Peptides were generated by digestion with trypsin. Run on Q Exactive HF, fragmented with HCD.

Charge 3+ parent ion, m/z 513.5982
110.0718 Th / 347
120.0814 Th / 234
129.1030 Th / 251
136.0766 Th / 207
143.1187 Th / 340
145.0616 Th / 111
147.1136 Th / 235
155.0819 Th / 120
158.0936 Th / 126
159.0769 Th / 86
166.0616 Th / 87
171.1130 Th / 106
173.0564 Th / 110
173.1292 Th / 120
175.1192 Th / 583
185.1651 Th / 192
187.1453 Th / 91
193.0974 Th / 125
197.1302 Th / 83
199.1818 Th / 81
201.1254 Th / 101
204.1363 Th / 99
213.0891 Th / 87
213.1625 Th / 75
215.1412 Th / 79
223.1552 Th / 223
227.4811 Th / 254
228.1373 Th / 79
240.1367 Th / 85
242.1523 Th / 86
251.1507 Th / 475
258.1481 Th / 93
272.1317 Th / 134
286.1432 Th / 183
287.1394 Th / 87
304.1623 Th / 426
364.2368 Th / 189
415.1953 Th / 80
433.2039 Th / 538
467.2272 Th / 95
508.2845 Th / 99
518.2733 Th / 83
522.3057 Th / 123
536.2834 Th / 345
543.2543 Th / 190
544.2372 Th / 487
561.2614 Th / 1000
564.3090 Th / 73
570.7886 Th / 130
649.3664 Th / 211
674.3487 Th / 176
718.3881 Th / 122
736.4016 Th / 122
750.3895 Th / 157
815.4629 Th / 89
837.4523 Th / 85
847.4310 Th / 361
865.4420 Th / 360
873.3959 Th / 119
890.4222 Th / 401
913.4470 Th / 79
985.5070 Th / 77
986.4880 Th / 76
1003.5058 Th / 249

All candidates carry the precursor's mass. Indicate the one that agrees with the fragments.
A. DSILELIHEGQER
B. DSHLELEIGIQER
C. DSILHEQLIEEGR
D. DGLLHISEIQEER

It is D, DGLLHISEIQEER.

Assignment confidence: 0.99
Interpreted peaks:
110.0718	immonium H
143.1187	int(GL-CO)
145.0616	a2
158.0936	y1-NH3
171.1130	int(GL)
173.0564	b2
173.1292	int(IS-CO)
175.1192	y1
201.1254	int(IS)
223.1552	int(LH-CO)
242.1523	int(IQ)
251.1507	int(LH)
258.1481	a3
272.1317	y4-H2O^2
286.1432	b3
287.1394	y2-NH3
304.1623	y2
364.2368	int(LLH)
415.1953	y3-H2O
433.2039	y3
467.2272	int(HISE)
518.2733	b5-H2O
536.2834	b5
543.2543	y4-H2O
544.2372	y4-NH3
561.2614	y4
570.7886	y9^2
649.3664	b6
674.3487	y5
718.3881	b7-H2O
736.4016	b7
837.4523	a8
847.4310	b8-H2O
865.4420	b8
873.3959	y7-NH3
890.4222	y7
985.5070	y8-H2O
986.4880	y8-NH3
1003.5058	y8